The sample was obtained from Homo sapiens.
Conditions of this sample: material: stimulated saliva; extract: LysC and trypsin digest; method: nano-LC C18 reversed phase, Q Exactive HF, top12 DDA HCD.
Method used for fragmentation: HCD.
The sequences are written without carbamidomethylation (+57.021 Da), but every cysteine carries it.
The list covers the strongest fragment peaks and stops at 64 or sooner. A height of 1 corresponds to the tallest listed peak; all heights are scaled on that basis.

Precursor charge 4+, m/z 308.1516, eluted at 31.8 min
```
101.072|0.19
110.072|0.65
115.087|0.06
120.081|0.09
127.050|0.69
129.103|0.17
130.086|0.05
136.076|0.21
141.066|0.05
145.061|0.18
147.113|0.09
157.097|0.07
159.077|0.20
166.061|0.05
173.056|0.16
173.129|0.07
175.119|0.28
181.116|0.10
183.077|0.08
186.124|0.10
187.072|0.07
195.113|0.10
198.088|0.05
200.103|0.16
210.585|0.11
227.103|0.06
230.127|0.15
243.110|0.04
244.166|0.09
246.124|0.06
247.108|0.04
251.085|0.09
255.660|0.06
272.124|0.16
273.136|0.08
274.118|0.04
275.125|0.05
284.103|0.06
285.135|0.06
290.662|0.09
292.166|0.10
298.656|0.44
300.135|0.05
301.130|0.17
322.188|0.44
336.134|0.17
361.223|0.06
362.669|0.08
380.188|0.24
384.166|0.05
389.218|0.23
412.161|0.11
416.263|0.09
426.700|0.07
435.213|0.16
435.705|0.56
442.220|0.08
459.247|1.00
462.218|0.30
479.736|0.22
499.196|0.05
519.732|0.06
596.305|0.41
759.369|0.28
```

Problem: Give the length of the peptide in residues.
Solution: Length: 10 residues.

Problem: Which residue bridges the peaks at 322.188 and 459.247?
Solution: Difference 137.059, in line with histidine (H) (residue mass 137.059).

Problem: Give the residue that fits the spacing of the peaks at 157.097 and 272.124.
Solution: The step is 115.027; aspartate (D) has residue mass 115.027 and matches it.

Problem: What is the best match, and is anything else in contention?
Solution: VGDAQYHHFR, high

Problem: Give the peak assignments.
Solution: y(3) = 459.25, immonium H = 110.07, y(6)-NH3++ = 435.71, y(4)++ = 298.66, y(2) = 322.19, y(4) = 596.31, y(1) = 175.12, y(5) = 759.37, y(5)++ = 380.19, y(7)++ = 479.74, immonium Y = 136.08, internal DA-CO = 159.08, immonium Q = 101.07, internal GD-CO = 145.06, a(2) = 129.10, internal YH = 301.13, internal AQ = 200.10, b(3) = 272.12, internal GD = 173.06, y(3)++ = 230.13, immonium F = 120.08, internal YH-CO = 273.14, y(3)-NH3 = 442.22, b(2) = 157.10, internal DA = 187.07, internal HF = 285.14, internal HH = 275.13

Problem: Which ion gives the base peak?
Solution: At m/z 459.247: y(3), corresponding to the last 3 residues (HFR), charge 1+.